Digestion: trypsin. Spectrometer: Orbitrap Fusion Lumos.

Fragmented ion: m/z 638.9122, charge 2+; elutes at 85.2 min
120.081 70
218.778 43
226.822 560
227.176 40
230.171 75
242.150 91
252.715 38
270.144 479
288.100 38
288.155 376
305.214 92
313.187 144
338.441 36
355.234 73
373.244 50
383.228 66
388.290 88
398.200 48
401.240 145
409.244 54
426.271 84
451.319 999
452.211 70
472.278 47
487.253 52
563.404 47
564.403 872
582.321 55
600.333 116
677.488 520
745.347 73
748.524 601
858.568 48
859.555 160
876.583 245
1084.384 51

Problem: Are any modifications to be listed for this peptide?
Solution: Yes, a TMTpro tag on K9.

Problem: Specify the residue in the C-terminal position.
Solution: K (lysine).

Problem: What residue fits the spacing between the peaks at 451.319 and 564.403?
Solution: Gap of 113.084 observed, consistent with residue mass 113.084 for leucine or isoleucine (L/I).

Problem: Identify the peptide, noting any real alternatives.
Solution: SSLIQALLK[TMTpro] (very strong)

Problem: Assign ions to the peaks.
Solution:
451.319,y1
564.403,y2
677.488,y3
748.524,y4
876.583,y5
288.155,b3
401.240,b4
600.333,b6
859.555,y5-NH3
270.144,b3-H2O
383.228,b4-H2O
582.321,b6-H2O
373.244,a4
227.176,internal LI
242.150,internal IQ
313.187,internal IQA
355.234,internal LIQ
426.271,internal LIQA
305.214,whole tag

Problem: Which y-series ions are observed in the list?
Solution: y1, y2, y3, y4 and y5.

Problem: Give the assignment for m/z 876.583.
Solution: The peak at m/z 876.583 comes from y5, that is, the last 5 residues (QALLK), charge 1+.